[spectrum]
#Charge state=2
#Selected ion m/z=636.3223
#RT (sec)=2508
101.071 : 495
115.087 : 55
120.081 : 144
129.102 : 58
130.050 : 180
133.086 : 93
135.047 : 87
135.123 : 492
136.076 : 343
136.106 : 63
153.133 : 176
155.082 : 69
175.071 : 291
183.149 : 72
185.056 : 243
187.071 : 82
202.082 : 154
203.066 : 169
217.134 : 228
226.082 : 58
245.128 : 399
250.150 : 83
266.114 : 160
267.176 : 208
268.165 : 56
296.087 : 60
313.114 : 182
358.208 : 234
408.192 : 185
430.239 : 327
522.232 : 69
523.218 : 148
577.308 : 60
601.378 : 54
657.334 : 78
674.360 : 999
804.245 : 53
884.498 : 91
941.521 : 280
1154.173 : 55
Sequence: DSQGPLPFYNK[+6.0201] - confident
PTMs: a heavy SILAC label on K11
Formula: C52[13C]6H84N14O18
Monoisotopic mass: 1270.6289 Da
Error: +0.9 ppm
Intensity explained: 78%
Cleavages seen: 8 of 10
Taxon: Mus musculus
Residues the ladder does not order: D1-S2, P5-L6
Peaks accounted for: 153.133 = y(1) | 267.176 = y(2) | 430.239 = y(3) | 577.308 = y(4) | 674.360 = y(5) | 884.498 = y(7) | 941.521 = y(8) | 203.066 = b(2) | 135.123 = y(1)-H2O | 136.106 = y(1)-NH3 | 250.150 = y(2)-NH3 | 657.334 = y(5)-NH3 | 185.056 = b(2)-H2O | 313.114 = b(3)-H2O | 175.071 = a(2) | 155.082 = int. GP | 217.134 = int. PF-CO | 245.128 = int. PF | 268.165 = int. GPL | 408.192 = int. PFY | 522.232 = int. PFYN | 101.071 = imm. Q | 120.081 = imm. F | 136.076 = imm. Y

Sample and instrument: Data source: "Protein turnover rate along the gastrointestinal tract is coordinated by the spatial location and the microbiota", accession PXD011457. This sample is of Mus musculus origin. The sample: treatment: germ-free. The peptides result from digestion with trypsin. Ions fragmented via HCD.